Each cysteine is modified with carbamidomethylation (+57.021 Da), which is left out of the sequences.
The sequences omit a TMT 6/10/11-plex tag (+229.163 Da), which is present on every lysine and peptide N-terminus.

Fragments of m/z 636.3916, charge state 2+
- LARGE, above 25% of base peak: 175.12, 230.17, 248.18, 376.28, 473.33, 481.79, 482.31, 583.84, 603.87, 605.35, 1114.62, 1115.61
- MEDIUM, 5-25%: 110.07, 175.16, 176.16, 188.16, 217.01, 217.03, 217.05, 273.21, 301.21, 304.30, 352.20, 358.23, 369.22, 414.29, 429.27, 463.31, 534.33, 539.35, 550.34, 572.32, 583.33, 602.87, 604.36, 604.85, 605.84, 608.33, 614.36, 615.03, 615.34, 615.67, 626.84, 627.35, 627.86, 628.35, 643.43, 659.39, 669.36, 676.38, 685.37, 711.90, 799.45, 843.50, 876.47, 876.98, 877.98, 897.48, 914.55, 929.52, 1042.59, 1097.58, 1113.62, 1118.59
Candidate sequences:
1) LAAQGEPK, probability 0.90
Mods: only the fixed ones | Monoisotopic mass: 1270.7651 Da | Precursor mass error: +2.8 ppm | Intensity explained: 18% | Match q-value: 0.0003 | Organism: Rattus norvegicus | Precursor neutral mass: 1270.769 Da | Order not shown by the fragments: A3-Q4, G5-E6
Labelled peaks:
230.17 intact tag
376.28 y(1)
414.29 b(2)
473.33 y(2)
659.39 y(4)
799.45 b(6)
929.52 y(7)

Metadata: Sample source (organism): Rattus norvegicus. Conditions of this sample: material: adenohypophysis; multiplexed conditions: negative control and GnRH (gonadorelin) treated. The proteins were cleaved with trypsin. The mass spectrometer used was Q Exactive HF, with HCD as the fragmentation method.